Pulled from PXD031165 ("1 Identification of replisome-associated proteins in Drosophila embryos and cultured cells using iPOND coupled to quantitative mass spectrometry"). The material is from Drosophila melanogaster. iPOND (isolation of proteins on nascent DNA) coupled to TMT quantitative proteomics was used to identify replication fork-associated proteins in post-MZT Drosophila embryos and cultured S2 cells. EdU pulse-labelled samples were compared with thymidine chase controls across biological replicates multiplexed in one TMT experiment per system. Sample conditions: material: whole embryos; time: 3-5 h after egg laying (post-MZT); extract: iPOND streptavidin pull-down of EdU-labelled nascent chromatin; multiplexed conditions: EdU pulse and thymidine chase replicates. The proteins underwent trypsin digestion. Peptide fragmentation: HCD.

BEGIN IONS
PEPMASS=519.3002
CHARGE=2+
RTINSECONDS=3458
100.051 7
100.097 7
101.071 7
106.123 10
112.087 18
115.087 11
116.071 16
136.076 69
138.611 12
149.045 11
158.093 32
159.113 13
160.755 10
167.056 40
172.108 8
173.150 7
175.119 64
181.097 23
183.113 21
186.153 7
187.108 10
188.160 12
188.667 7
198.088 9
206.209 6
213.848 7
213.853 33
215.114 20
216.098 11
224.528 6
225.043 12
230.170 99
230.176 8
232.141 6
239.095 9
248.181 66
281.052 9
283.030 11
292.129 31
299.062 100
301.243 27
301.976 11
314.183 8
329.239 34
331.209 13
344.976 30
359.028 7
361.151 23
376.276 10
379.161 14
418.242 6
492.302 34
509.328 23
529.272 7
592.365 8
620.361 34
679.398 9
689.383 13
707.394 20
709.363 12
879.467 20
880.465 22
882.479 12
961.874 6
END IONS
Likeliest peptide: [TMT6plex]-VYQSVGR, 0.99
Chemical formula: C43[13C]4H77N12[15N]O13
Calculated mass: 1036.5868 Da
Error: -0.9 ppm
Intensity explained: 46%
Taxon: Drosophila melanogaster
Residues whose order the peaks leave open: none
Explained peaks:
immonium Q: 101.071
immonium R-NH3: 112.087
immonium Y: 136.076
y1-NH3: 158.093
y1: 175.119
y2-NH3: 215.114
intact tag: 230.170
y2: 232.141
a1: 301.243
y3-NH3: 314.183
b1: 329.239
y3: 331.209
int(YQS-H2O): 361.151
int(YQS): 379.161
y4: 418.242
b2: 492.302
y5-NH3: 529.272
a3: 592.365
b3: 620.361
a4: 679.398
b4-H2O: 689.383
b4: 707.394
y6: 709.363